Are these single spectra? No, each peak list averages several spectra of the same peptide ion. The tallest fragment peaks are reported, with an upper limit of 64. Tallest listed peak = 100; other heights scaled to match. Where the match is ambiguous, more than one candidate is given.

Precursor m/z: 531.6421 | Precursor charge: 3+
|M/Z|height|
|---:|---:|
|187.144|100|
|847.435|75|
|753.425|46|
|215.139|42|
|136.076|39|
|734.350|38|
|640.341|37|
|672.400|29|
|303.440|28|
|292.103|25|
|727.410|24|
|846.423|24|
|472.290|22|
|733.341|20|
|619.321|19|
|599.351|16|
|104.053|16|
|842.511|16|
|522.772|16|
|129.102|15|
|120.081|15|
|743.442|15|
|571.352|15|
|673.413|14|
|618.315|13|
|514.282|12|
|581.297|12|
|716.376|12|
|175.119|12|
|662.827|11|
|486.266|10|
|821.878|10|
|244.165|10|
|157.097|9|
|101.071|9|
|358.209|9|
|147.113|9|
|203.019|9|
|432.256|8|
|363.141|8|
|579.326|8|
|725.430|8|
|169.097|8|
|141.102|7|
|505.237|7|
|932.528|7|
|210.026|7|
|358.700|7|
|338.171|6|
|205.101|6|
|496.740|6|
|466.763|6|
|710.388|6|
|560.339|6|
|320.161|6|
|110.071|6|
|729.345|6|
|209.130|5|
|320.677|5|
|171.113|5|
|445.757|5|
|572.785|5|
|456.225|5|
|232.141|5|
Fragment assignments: 147.113 y1, 244.165 y2, 358.209 y3, 486.266 y4, 599.351 y5, 727.410 y6, 456.225 b4, 640.341 b6, 320.677 b6 2+, 753.425 b7, 129.102 y1-H2O, 710.388 y6-NH3, 725.430 a7, 101.071 Imm-Q
Putative peptide: PRSDIALIQIQNPK - 0.99
PTMs: none | Formula: C70H121N21O21 | Calculated monoisotopic mass: 1591.9046 Da | Share of listed intensity explained: 21% | Bond coverage: 9 of 13 | From protein: Periplasmic serine endoprotease DegP (degP, P0C0V0) | Position in protein: 158-171 | Order not shown by the fragments: P1-D4, I5-A6

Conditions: Sample origin: Escherichia coli. The spectra were recorded with HCD fragmentation.